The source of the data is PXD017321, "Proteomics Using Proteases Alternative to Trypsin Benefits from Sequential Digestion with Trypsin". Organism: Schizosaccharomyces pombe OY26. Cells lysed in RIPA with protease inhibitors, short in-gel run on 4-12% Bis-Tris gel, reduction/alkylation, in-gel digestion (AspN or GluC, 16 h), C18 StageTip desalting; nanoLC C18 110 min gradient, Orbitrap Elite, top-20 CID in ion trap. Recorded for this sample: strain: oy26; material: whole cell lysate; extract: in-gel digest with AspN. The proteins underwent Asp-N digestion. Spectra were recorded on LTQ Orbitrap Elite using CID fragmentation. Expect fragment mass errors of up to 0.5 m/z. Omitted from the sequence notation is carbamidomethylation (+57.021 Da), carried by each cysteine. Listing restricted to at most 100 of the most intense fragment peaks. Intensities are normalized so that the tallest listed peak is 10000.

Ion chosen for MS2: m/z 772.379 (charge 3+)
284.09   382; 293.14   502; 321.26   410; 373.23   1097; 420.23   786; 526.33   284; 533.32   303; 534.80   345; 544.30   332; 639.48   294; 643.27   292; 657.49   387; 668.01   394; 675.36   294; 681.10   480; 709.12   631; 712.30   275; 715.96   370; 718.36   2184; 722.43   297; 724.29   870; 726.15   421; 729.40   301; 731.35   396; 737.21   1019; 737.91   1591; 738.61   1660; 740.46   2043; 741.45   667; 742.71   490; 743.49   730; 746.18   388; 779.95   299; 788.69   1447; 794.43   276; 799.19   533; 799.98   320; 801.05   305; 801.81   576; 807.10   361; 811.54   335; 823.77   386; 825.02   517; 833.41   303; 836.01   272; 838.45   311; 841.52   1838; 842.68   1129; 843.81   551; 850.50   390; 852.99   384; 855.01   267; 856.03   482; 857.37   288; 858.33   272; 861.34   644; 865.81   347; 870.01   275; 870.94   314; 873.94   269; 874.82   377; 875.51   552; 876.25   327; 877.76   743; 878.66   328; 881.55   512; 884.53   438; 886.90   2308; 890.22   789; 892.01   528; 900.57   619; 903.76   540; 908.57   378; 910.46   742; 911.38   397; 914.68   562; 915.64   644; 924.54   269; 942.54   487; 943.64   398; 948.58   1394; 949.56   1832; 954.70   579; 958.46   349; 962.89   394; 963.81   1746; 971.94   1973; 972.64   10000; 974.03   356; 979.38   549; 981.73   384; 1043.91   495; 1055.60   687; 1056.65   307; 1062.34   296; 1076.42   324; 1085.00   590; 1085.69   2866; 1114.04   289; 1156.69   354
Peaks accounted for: y4 (373.23) | y6 +GN (544.30) | y8 +PV (740.46) | y9 +T (841.52) | y10 +M (972.64) | y11 +L (1085.69) | y17²⁺ (948.58) | b2 +(ac)-DY (321.26) | b3 +V (420.23) | b4 +L (533.32) | b12²⁺ (788.69) | b14²⁺ +PV (886.90) | b16²⁺ +GN (971.94) | y8-H2O (722.43) | y8 isotope (741.45) | y9 isotope (842.68)
Possible identities:
1. (ac)-DYVLKYKDYLMTPVGNPEGA (0.85)
PTMs: acetylation on the N-terminus
Monoisotopic mass: 2314.1191 Da
Protein: Fructose-bisphosphate aldolase (fba1, P36580)
Position in protein: 301-320
Order not fixed by the main ion series: D1-Y2, K5-Y9, P13-V14, G15-N16, P17-A20